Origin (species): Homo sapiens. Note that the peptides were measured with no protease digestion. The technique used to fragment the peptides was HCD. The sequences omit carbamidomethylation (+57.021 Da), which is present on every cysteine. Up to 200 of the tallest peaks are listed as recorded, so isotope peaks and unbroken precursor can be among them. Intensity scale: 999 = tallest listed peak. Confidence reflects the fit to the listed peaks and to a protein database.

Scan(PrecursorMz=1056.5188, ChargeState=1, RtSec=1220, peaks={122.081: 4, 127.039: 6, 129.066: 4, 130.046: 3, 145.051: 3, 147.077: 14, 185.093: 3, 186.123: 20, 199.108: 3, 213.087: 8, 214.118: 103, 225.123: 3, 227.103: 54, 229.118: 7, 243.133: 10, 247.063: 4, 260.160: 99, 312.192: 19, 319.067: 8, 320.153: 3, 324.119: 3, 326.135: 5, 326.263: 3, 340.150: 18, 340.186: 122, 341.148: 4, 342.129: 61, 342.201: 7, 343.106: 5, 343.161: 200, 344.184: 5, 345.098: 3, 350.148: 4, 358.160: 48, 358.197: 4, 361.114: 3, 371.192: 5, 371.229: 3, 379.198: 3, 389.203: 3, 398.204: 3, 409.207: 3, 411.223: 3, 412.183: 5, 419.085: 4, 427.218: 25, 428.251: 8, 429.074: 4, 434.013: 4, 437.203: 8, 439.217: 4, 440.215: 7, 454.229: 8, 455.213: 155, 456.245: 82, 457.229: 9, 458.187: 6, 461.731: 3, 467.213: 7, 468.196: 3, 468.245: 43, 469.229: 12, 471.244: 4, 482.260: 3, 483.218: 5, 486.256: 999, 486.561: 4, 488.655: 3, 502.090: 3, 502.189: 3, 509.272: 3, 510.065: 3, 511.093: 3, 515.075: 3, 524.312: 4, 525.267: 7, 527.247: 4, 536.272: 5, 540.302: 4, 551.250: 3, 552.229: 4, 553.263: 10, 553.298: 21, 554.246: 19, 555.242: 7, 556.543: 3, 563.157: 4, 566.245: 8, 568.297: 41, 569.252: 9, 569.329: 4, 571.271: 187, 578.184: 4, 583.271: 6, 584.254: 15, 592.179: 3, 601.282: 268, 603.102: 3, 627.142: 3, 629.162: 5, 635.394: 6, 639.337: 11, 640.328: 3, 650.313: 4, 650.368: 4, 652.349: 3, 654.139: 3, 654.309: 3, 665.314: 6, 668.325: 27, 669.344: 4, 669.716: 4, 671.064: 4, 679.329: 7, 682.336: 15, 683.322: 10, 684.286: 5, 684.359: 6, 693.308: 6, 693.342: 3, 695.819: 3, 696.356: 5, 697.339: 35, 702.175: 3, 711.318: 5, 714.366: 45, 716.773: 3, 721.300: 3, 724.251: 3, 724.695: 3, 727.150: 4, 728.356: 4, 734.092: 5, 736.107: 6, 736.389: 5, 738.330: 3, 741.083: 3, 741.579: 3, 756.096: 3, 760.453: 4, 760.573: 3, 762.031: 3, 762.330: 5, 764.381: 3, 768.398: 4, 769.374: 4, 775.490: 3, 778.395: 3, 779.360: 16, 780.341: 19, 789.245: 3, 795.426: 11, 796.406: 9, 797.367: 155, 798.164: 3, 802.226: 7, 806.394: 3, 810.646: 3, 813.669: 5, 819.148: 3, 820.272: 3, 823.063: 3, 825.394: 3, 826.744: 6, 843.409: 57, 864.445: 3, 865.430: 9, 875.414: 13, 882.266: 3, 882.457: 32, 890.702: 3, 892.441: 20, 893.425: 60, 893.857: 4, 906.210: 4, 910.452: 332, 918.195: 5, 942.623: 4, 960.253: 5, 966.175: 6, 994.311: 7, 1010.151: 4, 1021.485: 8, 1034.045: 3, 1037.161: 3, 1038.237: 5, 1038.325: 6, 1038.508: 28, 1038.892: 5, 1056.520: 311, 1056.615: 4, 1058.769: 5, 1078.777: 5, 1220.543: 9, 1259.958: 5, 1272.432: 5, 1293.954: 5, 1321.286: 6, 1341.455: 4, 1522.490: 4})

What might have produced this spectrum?
NVEIDPEIQ
P(correct): 90%
Other contenders: NVELDPEIQ, probability 5%

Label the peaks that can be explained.
129.066 y1-H2O, 147.077 y1, 185.093 internal DP-CO, 186.123 a2, 199.108 internal PE-CO, 213.087 internal DP, 214.118 b2, 225.123 internal EI-H2O, 227.103 internal PE, 229.118 internal VE, 243.133 internal EI, 260.160 y2, 324.119 internal DPE-H2O, 340.150 internal EID-H2O, 340.186 internal PEI, 342.129 internal DPE, 342.201 internal VEI, 343.161 b3, 358.160 internal EID, 371.192 y3-H2O, 389.203 y3, 428.251 a4, 439.217 b4-NH3, 455.213 internal EIDP, 456.245 b4, 457.229 internal VEID, 468.245 y4-H2O, 469.229 y4-NH3, 486.256 y4, 553.263 b5-H2O, 554.246 b5-NH3, 571.271 b5, 583.271 y5-H2O, 584.254 y5-NH3, 601.282 y5, 640.328 a6, 650.313 b6-H2O, 668.325 b6, 696.356 y6-H2O, 697.339 y6-NH3, 714.366 y6, 769.374 a7, 779.360 b7-H2O, 780.341 b7-NH3, 797.367 b7, 825.394 y7-H2O, 843.409 y7, 882.457 a8, 892.441 b8-H2O, 893.425 b8-NH3, 910.452 b8, 1038.508 p-H2O, 1056.520 p

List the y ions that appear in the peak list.
y1, y2, y3, y4, y5, y6 and y7.

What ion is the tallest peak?
m/z 486.256 represents y4, namely the last 4 residues (PEIQ), charge 1+.

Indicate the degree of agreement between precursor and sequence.
The error is -1.9 ppm relative to the theoretical m/z of 1056.5208.

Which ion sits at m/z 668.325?
m/z 668.325 is b6: the first 6 residues (NVEIDP), charge 1+.